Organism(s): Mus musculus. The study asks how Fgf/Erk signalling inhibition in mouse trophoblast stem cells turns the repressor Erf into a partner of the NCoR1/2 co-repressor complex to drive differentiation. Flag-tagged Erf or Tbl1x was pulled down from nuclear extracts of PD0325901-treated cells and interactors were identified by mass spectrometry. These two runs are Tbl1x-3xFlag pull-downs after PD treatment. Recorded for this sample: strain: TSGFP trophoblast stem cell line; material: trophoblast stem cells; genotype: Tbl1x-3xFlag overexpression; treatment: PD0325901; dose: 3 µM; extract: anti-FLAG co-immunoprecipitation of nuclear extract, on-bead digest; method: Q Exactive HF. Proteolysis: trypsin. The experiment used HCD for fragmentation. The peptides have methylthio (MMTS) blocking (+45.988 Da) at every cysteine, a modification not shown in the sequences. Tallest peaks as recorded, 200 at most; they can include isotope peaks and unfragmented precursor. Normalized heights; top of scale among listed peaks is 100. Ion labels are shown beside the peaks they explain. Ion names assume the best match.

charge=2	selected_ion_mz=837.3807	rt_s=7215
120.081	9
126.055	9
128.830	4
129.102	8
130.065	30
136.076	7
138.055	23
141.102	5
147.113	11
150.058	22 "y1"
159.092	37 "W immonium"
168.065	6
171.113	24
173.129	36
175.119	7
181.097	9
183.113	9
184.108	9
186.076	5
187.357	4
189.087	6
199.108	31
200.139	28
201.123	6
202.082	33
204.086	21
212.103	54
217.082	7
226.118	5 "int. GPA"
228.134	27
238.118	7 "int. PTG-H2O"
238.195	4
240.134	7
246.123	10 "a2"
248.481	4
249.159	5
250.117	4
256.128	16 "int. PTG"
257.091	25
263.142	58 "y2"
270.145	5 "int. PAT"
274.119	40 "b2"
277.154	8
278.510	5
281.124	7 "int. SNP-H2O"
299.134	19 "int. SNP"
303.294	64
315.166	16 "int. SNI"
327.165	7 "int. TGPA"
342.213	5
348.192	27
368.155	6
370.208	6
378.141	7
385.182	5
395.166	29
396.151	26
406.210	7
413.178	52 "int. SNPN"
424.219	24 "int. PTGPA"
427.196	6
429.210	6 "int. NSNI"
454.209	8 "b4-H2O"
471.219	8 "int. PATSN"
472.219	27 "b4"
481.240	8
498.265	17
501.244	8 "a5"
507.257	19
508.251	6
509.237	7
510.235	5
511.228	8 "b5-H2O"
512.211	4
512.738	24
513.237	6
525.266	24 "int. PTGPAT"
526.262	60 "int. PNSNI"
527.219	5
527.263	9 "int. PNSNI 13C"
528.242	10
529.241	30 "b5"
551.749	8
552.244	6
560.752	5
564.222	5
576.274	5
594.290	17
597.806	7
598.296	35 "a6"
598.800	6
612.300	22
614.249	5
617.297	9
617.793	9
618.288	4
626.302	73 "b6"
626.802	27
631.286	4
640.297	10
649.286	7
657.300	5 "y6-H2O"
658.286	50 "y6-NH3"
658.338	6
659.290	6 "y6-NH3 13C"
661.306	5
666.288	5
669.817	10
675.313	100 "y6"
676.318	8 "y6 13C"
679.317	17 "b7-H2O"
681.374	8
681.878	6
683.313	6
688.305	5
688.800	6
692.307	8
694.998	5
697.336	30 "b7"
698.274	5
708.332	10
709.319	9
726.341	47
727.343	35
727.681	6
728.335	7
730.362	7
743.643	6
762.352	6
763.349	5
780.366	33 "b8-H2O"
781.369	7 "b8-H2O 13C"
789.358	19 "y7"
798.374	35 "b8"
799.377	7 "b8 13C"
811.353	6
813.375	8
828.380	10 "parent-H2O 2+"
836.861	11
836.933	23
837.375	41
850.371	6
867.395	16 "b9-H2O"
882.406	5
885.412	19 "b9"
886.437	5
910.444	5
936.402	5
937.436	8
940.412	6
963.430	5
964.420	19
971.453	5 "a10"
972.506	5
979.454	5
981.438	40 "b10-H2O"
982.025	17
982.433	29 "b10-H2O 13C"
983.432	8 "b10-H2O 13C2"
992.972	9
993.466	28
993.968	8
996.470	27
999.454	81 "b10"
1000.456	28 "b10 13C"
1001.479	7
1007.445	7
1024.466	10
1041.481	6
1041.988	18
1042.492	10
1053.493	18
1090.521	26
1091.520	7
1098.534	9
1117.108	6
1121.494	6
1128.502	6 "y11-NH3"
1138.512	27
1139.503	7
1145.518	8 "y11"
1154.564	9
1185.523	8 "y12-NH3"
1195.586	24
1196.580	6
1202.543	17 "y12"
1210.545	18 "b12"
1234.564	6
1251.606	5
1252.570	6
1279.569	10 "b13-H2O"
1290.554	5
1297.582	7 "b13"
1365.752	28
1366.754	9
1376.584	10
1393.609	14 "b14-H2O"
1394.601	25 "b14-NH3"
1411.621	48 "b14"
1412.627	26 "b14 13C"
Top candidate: WSPTGPATSNPNSNIM
Assignment confidence: good, 95%
Mods: none
Theoretical neutral mass: 1672.7515 Da
Share of listed intensity explained: 45%
Bond coverage: 12 of 15
Organism: Mus musculus
Observed mass: 1672.747 Da
Specificity: one end was not made by the enzyme
Residues the ladder does not order: W1-S2, P3-T4, P11-N12